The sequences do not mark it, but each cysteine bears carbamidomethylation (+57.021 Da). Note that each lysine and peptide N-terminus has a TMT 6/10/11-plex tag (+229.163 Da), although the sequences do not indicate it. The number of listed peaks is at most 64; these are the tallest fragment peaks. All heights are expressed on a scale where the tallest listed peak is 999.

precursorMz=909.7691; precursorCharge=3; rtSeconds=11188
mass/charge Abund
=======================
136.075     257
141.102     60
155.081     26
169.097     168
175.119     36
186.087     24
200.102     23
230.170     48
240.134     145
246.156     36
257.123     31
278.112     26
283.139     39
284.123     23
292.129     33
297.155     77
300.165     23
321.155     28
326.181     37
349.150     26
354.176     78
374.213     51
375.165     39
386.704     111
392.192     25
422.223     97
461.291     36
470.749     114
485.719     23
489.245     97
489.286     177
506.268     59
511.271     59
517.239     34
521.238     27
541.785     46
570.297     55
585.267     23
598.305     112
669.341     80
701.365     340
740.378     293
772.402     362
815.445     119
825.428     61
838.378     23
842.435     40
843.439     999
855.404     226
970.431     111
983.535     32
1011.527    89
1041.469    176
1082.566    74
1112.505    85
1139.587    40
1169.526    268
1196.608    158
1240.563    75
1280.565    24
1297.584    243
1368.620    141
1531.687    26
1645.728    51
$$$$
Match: TGTPDAAPAAGGYAGAGAADDAASHQAR
How sure: 0.99
Mods: only the fixed ones
Theoretical neutral mass: 2726.2847 Da
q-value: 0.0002
From protein: C2HC/C3H-type domain-containing protein (CHLRE_04g217952v5, A0A2K3DTK5)
Protein positions: 30-57
Stretches of unproven order: T1-T3, P4-D5, P8-A9
Ions assigned: 843.439 (b_7), 772.402 (b_6), 701.365 (b_5), 740.378 (y_7), 1169.526 (y_12), 136.075 (imm. Y), 1297.584 (y_14), 855.404 (y_8), 489.286 (b_3), 1041.469 (y_10), 169.097 (internal AP), 1196.608 (b_12), 240.134 (internal AAP), 1368.620 (y_15), 815.445 (a_7), 598.305 (y_5), 970.431 (y_9), 1011.527 (b_9), 1112.505 (y_11), 669.341 (y_6), 354.176 (internal PAAGG), 297.155 (internal PAAG), 1240.563 (y_13), 1082.566 (b_10), 825.428 (b_7-H2O), 141.102 (internal AP-CO), 511.271 (y_4), 1645.728 (y_18), 374.213 (y_3), 230.170 (cleaved tag), 1139.587 (b_11), 246.156 (y_2), 461.291 (a_3), 175.119 (y_1), 517.239 (internal PAAGGY), 292.129 (internal GYA), 983.535 (a_9), 257.123 (internal AAGG), 521.238 (y_10(2+)), 278.112 (internal GGY), 1531.687 (y_16), 349.150 (internal AGGY), 186.087 (internal AGG), 1280.565 (y_14-NH3), 485.719 (y_9(2+)), 585.267 (y_12(2+)), 200.102 (internal QA), 838.378 (y_8-NH3), 284.123 (internal PDA)

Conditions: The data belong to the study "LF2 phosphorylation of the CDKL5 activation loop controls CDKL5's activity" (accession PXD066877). This sample is of Chlamydomonas reinhardtii origin. Sample details: method: TMT 6-plex, Q Exactive Plus. Digestion protease: trypsin. Fragmentation method: HCD.